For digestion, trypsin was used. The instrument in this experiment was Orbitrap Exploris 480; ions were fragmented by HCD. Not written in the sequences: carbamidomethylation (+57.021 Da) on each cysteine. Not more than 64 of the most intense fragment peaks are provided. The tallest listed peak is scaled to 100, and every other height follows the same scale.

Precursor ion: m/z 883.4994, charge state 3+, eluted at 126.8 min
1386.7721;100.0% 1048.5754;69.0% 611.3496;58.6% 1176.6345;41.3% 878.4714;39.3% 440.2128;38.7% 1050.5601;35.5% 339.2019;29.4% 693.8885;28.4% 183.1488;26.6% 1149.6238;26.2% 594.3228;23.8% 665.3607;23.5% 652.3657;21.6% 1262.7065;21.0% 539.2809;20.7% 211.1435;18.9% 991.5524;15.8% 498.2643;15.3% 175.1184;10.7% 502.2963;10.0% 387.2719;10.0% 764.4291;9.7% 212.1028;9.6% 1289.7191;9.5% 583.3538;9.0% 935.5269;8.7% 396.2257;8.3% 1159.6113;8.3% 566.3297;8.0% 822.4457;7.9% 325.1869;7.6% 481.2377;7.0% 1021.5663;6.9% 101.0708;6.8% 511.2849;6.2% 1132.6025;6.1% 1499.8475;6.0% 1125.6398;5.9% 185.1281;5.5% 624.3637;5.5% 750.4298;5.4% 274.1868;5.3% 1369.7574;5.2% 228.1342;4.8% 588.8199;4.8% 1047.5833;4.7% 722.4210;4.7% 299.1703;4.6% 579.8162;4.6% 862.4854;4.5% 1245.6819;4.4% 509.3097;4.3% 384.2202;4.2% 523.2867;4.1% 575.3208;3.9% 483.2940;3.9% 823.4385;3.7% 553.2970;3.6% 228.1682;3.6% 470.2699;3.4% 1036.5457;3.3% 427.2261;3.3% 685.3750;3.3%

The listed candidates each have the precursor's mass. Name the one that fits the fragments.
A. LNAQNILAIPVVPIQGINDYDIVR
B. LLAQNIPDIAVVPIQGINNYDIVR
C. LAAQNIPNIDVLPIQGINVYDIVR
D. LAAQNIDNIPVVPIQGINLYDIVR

C
How many b and y ions does each candidate match? 8 for A, 5 for B, 25 for C and 14 for D.

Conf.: very high, 99%
Interpreted peaks:
  1386.7721 y12
  1048.5754 y9
  611.3496 b6
  1176.6345 y10
  878.4714 y7
  440.2128 internal PNID
  1050.5601 b10
  339.2019 internal PIQ
  693.8885 y12^2+
  183.1488 internal IP-CO
  1149.6238 b11
  594.3228 b6-NH3
  665.3607 y5
  652.3657 internal PNIDVL
  1262.7065 b12
  539.2809 internal PNIDV
  211.1435 internal IP
  991.5524 y8
  498.2643 b5
  175.1184 y1
  502.2963 y4
  387.2719 y3
  764.4291 y6
  212.1028 internal PN
  1289.7191 y11
  583.3538 a6
  935.5269 b9
  396.2257 internal PIQG
  1159.6113 y10-NH3
  822.4457 b8
  325.1869 internal NIP
  481.2377 b5-NH3
  101.0708 imm Q
  1132.6025 b11-NH3
  1499.8475 y13
  185.1281 b2
  750.4298 y13^2+
  274.1868 y2
  228.1342 internal NI
  588.8199 y10^2+
  299.1703 internal IQG
  579.8162 y10-H2O^2+
  1245.6819 b12-NH3
  509.3097 internal PIQGI
  384.2202 b4
  228.1682 a3
  470.2699 a5
  427.2261 internal AQNI
  685.3750 y12-NH3^2+